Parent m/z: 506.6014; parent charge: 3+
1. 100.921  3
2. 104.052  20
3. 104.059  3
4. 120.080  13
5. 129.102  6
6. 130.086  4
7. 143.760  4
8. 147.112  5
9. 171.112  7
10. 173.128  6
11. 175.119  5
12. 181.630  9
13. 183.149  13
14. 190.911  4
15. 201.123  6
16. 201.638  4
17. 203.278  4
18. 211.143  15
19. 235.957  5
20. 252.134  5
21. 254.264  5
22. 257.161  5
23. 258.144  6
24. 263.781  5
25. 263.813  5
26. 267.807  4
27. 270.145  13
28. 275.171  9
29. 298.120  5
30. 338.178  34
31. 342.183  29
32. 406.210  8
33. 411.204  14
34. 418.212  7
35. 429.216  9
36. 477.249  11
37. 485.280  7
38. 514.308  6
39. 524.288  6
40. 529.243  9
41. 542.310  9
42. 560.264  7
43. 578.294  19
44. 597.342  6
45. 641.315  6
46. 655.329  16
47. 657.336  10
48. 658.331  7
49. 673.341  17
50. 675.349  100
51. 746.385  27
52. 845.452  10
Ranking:
* ISMPIMVAPTAMQK [99%]
Molecular formula: C66H116N16O18S3
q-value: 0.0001
Fragment annotation:
104.052: immonium M
129.102: y1-H2O
130.086: y1-NH3
147.112: y1
171.112: int(VA)
173.128: a2
183.149: int(PI-CO)
201.123: b2
211.143: int(PI)
252.134: int(APT-H2O)
257.161: y2-H2O
258.144: y2-NH3
270.145: int(APT)
275.171: y2
338.178: y6^2
342.183: int(MPI)
406.210: y3
411.204: b4-H2O
429.216: b4
477.249: y4
524.288: b5-H2O
529.243: int(PTAMQ)
578.294: y5
655.329: b6-H2O
657.336: y6-H2O
673.341: b6
675.349: y6
746.385: y7
845.452: y8

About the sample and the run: The origin of the sample is Arabidopsis thaliana. Sample details: material: seedlings; time: 1 week old; genotype: wild type; treatment: GFP-Trap pull-down; extract: GFP-Trap immunoprecipitate, on-bead digest. Protease for the digest: trypsin. Acquired on Orbitrap Eclipse with HCD.